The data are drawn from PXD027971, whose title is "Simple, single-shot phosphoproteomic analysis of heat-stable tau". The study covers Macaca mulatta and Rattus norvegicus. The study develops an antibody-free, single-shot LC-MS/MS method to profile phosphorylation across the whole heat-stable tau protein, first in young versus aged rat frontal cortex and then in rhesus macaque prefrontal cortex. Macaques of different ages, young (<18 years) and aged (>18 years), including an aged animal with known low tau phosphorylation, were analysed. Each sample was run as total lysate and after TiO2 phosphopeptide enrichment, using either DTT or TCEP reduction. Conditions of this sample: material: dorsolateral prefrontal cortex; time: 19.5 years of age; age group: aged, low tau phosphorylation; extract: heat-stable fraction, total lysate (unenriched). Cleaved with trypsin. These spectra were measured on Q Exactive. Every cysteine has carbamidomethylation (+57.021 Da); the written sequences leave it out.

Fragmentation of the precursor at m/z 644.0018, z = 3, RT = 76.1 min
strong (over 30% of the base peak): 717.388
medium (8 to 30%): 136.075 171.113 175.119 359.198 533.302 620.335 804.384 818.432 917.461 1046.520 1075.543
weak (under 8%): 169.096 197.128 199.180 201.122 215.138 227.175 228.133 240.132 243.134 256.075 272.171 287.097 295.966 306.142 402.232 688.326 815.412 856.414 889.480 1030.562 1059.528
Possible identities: {"LGAPAATTTAADATPSGSLTR": "90%"}
PTMs: none; Elemental formula: C80H136N24O31; Monoisotopic mass: 1928.9803 Da; Precursor error: +1.7 ppm; Share of listed intensity explained: 65%; Backbone bonds with an ion: 8 of 20; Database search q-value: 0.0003; Measured neutral mass: 1928.984 Da
Peak assignments: [(169.096, "int. AP"), (171.113, "b2"), (175.119, "y1"), (197.128, "int. LT-H2O"), (201.122, "int. SL"), (215.138, "int. LT"), (240.132, "int. APA"), (359.198, "y7²⁺"), (533.302, "y5"), (620.335, "y6"), (717.388, "y7"), (818.432, "y8"), (889.480, "y9"), (1075.543, "y11")]